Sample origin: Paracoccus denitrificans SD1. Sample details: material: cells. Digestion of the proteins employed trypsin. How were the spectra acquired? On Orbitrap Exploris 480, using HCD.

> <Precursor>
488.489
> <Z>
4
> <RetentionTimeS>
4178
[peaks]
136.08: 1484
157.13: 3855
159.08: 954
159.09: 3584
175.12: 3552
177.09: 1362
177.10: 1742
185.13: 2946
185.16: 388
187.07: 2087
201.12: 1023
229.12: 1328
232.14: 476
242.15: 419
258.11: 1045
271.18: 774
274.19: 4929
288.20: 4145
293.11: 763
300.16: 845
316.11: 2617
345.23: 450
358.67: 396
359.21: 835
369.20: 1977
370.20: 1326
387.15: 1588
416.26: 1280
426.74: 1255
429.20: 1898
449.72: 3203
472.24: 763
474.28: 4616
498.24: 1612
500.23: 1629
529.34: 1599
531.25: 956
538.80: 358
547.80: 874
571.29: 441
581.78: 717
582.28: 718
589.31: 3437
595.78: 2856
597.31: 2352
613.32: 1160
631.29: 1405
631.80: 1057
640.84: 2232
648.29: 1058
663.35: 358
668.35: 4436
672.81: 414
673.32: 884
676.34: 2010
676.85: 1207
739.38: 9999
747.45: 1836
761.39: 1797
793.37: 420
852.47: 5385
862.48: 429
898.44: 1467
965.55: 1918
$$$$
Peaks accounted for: 136.08 Y immonium; 159.09 W immonium; 175.12 y1; 271.18 y2-NH3; 288.20 y2; 300.16 b8^3; 316.11 int EAD; 429.20 int EADL; 449.72 b8^2; 474.28 y3; 531.25 b9^2; 571.29 y4-H2O; 589.31 y4; 595.78 b10^2; 631.29 b11^2; 648.29 b6; 672.81 b12-H2O^2; 673.32 y5-NH3; 761.39 b7; 898.44 b8
Proposed sequence: KGFEADLHYEATDWLR
Certainty: 99%
Elemental formula: C89H127N23O27 | Bond coverage: 10 of 15 | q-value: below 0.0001 | Protein's organism: Paracoccus denitrificans | Order not fixed by the main ion series: K1-D6